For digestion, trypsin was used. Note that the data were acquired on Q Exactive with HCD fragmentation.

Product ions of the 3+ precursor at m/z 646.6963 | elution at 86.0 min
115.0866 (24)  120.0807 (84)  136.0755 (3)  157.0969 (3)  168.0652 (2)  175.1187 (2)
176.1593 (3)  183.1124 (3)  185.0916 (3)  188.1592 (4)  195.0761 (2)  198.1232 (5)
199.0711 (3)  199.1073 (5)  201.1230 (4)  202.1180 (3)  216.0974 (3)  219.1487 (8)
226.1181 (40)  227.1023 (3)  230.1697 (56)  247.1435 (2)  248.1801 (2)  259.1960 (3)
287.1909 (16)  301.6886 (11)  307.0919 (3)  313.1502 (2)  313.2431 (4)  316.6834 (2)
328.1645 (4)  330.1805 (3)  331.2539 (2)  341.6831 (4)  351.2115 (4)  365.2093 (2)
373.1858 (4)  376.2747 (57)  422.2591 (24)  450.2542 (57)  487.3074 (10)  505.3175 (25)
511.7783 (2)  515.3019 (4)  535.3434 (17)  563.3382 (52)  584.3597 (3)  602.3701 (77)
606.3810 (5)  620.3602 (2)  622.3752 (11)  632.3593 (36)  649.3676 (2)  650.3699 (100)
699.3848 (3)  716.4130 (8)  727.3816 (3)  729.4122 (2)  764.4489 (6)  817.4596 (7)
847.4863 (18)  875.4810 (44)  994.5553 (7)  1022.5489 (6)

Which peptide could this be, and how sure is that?
1. (tmt)-GYISPQFVTNPEK(tmt) (confidence 0.99)

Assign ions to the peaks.
120.0807 = imm. F, 136.0755 = imm. Y, 157.0969 = internal SP-28, 183.1124 = internal IS-18, 185.0916 = internal SP, 198.1232 = internal PQ-28, 199.1073 = internal PE-28, 201.1230 = internal IS, 216.0974 = internal TN, 219.1487 = internal FV-28, 226.1181 = internal PQ, 227.1023 = internal PE, 230.1697 = intact tag, 247.1435 = internal FV, 259.1960 = a1, 287.1909 = b1, 301.6886 = y3^2, 313.1502 = internal SPQ, 373.1858 = internal PQF, 376.2747 = y1, 422.2591 = a2, 450.2542 = b2, 487.3074 = y2-18, 505.3175 = y2, 535.3434 = a3, 563.3382 = b3, 584.3597 = y3-18, 602.3701 = y3, 622.3752 = a4, 632.3593 = b4-18, 650.3699 = b4, 699.3848 = y4-17, 716.4130 = y4, 729.4122 = b5-18, 817.4596 = y5, 847.4863 = a6, 875.4810 = b6, 994.5553 = a7, 1022.5489 = b7